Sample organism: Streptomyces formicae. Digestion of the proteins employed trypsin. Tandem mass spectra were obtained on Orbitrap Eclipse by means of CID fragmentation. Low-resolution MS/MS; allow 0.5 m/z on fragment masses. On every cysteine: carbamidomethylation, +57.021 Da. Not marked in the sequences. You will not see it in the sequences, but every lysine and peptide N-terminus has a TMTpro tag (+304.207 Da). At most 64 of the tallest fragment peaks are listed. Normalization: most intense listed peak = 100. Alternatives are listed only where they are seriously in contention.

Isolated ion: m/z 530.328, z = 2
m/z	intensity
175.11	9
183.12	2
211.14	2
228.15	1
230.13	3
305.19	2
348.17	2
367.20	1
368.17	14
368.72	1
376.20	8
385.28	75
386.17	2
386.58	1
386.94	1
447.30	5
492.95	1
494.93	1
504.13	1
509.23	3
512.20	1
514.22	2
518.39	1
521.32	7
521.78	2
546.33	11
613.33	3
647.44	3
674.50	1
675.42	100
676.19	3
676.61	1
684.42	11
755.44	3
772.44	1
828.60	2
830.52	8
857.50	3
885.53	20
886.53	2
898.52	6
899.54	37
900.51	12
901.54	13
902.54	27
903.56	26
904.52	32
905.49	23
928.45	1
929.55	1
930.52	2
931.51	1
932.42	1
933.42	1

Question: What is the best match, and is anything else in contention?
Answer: AAVEPLR
P(correct): 0.99

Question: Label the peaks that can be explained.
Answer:
ion	m/z
y1+	175.11
a1+	348.17
y3-NH3+	368.17
b1+	376.20
y3+	385.28
y3+ isotope	386.17
b2+	447.30
y4+	514.22
p-H2O++	521.32
b3+	546.33
y5+	613.33
a4+	647.44
b4+	675.42
y6+	684.42
b5-NH3+	755.44
a6+	857.50
b6+	885.53
b6+ isotope	886.53

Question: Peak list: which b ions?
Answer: b1, b2, b3, b4 and b6.

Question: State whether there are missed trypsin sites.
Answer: It has none.